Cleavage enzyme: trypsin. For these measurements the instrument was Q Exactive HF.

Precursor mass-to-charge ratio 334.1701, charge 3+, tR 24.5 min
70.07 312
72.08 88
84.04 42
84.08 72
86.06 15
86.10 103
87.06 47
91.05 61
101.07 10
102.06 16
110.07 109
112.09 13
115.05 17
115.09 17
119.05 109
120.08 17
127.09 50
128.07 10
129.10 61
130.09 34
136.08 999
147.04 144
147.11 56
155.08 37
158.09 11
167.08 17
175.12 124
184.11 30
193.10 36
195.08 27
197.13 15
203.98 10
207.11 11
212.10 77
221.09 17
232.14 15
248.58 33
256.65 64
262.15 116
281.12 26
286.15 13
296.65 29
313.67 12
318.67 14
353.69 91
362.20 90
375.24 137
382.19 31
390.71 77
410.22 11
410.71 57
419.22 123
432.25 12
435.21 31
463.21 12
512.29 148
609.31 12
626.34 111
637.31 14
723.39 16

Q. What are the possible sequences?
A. YGGPNHISR
Posterior probability: 0.99
Competing matches: none in contention

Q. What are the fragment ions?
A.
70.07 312 immonium P
72.08 88 unknown
84.04 42 unknown
84.08 72 unknown
86.06 15 unknown
86.10 103 immonium L/I
87.06 47 immonium N
91.05 61 unknown
101.07 10 unknown
102.06 16 unknown
110.07 109 immonium H
112.09 13 immonium R-NH3
115.05 17 int GG
115.09 17 unknown
119.05 109 unknown
120.08 17 unknown
127.09 50 int GP-CO
128.07 10 unknown
129.10 61 unknown
130.09 34 unknown
136.08 999 immonium Y
147.04 144 unknown
147.11 56 unknown
155.08 37 int GP
158.09 11 y1-NH3
167.08 17 unknown
175.12 124 y1
184.11 30 int PN-CO
193.10 36 a2
195.08 27 unknown
197.13 15 unknown
203.98 10 unknown
207.11 11 unknown
212.10 77 int PN
221.09 17 b2
232.14 15 unknown
248.58 33 unknown
256.65 64 y4 2+
262.15 116 y2
281.12 26 unknown
286.15 13 unknown
296.65 29 unknown
313.67 12 y5 2+
318.67 14 unknown
353.69 91 y6-NH3 2+
362.20 90 y6 2+
375.24 137 y3
382.19 31 y7-NH3 2+
390.71 77 y7 2+
410.22 11 y8-H2O 2+
410.71 57 y8-NH3 2+
419.22 123 y8 2+
432.25 12 unknown
435.21 31 unknown
463.21 12 unknown
512.29 148 y4
609.31 12 y5-NH3
626.34 111 y5
637.31 14 unknown
723.39 16 y6

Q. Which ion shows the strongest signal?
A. The peak at m/z 136.08 is the ion immonium Y, which here means the immonium ion of tyrosine.

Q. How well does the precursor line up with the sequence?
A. Taking 334.1702 as the calculated m/z, the error equals -0.2 ppm.

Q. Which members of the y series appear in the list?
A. y1, y2, y3, y4, y5, y6, y7 and y8.

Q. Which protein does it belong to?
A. Filamin-B (Flnb, Q80X90), residues 2456 to 2464.